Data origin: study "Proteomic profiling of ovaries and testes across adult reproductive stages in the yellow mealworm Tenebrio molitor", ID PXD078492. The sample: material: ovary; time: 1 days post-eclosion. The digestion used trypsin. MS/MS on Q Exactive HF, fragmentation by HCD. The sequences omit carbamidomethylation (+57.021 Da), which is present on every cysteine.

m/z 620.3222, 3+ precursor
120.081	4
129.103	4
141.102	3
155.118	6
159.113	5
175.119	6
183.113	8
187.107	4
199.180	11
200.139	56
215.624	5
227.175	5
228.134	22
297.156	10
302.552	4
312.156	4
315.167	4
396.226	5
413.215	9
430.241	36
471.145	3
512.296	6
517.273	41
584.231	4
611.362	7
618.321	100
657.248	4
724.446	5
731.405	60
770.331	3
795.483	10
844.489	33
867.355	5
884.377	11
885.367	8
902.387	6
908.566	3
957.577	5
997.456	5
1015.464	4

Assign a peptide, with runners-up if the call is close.
NISVNDDGSILITSPTGR - confident

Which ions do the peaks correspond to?
  159.11 internal-SV-CO
  175.12 y1
  187.11 internal-SV
  199.18 internal-IL-CO
  200.14 a2
  215.62 y4++
  227.18 internal-IL
  228.13 b2
  297.16 b3-H2O
  315.17 b3
  396.23 b4-H2O
  413.22 y4-NH3
  430.24 y4
  517.27 y5
  618.32 y6
  731.41 y7
  844.49 y8
  884.38 b9-H2O
  885.37 b9-NH3
  902.39 b9
  957.58 y9
  997.46 b10-H2O
  1015.46 b10

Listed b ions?
b2, b3, b9 and b10.

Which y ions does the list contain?
y1, y4, y5, y6, y7, y8 and y9.